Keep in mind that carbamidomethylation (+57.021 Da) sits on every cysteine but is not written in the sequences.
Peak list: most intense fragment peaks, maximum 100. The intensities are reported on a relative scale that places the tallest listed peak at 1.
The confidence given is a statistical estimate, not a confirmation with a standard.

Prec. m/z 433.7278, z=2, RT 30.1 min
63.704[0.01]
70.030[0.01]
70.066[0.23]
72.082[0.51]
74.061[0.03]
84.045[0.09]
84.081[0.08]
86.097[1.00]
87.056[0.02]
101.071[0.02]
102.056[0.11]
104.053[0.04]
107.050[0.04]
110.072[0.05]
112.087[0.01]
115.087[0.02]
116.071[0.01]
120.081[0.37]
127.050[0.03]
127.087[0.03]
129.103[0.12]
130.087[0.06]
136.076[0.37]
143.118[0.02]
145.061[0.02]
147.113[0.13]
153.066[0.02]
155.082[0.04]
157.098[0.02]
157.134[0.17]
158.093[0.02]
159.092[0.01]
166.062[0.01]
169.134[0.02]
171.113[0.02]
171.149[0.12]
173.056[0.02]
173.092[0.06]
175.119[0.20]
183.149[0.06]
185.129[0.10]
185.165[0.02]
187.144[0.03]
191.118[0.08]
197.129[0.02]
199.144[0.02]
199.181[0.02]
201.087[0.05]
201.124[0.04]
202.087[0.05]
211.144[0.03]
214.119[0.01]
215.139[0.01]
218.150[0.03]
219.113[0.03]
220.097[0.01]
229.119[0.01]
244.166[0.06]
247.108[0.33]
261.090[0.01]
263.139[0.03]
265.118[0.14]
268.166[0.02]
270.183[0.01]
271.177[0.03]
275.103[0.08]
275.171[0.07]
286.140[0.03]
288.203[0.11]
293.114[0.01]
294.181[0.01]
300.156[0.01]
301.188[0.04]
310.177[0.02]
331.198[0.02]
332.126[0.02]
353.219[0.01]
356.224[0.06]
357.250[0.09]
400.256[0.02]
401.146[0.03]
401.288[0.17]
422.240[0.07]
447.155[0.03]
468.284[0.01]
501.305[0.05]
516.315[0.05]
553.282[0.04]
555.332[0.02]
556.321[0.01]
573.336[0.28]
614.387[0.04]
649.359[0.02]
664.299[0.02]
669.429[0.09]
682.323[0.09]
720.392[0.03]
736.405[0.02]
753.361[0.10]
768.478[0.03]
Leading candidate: LAEMFGAK (99%)
Mods: none | Error: +4.9 ppm | Share of listed intensity explained: 38% | Bond coverage: 7 of 7 | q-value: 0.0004 | Neutral mass: 865.441 Da | Order not fixed by the main ion series: none
Fragment assignments:
84.05	E-H2O immonium
84.08	K-NH3 immonium
86.10	L/I immonium
102.06	E immonium
104.05	M immonium
120.08	F immonium
129.10	y1-H2O
130.09	y1-NH3
147.11	y1
157.13	a2
185.13	b2
201.12	y2-NH3
218.15	y2
275.17	y3
332.13	internal AEM
422.24	y4
553.28	y5
682.32	y6
753.36	y7

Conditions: Digestion was done with trypsin. MS2 fragmentation method: HCD.